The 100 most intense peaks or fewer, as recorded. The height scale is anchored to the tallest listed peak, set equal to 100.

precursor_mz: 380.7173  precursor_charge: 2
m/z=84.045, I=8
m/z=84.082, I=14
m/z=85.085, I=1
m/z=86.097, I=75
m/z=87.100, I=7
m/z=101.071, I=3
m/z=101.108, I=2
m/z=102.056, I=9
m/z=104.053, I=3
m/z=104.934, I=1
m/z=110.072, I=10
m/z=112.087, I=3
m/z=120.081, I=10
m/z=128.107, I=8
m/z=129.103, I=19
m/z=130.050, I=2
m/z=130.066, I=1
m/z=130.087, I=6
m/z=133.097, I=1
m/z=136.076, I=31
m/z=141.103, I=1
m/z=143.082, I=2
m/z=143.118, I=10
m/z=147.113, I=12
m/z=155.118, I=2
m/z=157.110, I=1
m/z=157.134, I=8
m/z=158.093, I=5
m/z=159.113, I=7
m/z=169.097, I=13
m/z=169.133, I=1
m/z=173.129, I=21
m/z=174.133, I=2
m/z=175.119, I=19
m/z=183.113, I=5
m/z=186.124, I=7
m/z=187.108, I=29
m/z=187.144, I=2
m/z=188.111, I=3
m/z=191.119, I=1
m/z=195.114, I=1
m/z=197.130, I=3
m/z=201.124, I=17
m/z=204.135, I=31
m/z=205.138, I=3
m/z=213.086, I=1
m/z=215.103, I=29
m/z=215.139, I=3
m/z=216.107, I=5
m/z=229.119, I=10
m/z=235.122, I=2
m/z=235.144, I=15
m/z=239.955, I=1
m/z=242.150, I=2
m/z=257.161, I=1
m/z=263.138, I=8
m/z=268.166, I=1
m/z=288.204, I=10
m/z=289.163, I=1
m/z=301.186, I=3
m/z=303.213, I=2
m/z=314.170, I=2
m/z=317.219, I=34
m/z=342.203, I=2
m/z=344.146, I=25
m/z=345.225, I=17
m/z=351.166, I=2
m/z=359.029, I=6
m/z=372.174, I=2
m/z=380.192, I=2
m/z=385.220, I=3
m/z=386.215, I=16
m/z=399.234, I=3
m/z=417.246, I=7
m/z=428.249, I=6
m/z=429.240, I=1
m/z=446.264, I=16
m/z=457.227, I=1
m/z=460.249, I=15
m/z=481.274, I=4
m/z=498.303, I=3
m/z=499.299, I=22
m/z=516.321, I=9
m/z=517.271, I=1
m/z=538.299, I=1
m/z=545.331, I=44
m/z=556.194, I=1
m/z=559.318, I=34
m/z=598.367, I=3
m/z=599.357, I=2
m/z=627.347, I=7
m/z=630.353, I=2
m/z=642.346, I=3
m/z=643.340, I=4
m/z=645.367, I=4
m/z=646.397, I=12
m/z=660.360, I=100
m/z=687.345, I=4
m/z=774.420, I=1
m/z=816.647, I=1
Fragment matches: y1 at 147.113 | y2 at 204.135 | y3 at 317.219 | y4 at 446.264 | y5 at 545.331 | y6 at 660.360 | b2 at 215.103 | b3 at 314.170 | y1-18 at 129.103 | y1-17 at 130.087 | y2-18 at 186.124 | y4-18 at 428.249 | y4-17 at 429.240 | y6-18 at 642.346 | a2 at 187.108 | int. VE-28 at 201.124 | int. VE at 229.119 | int. VEI at 342.203 | int. DVE at 344.146 | int. DVEI at 457.227 | E-18 immonium at 84.045 | K-17 immonium at 84.082 | L/I immonium at 86.097 | K immonium at 101.108 | E immonium at 102.056 | K-17 immonium isotope at 85.085 | L/I immonium isotope at 87.100 | a2 isotope at 188.111 | y2 isotope at 205.138 | b2 isotope at 216.107 | y6-18 isotope at 643.340
Likeliest peptide: VDVEIGK via the M+1 peak
Certainty: 99%
Also possible: -
PTMs: none
Chemical formula: C33H58N8O12
Neutral mass: 759.420 Da (M+1 peak)
Stretches of unproven order: none

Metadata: The sample was prepared from Enterobacter cloacae. Sample details: strain: ATCC 23355; material: cell lysate; extract: streptavidin enrichment of click-labelled proteins. The digesting enzyme was trypsin. What were the spectra measured on? Q Exactive Plus. The software merged each recognised isotope cluster into one peak at charge 1.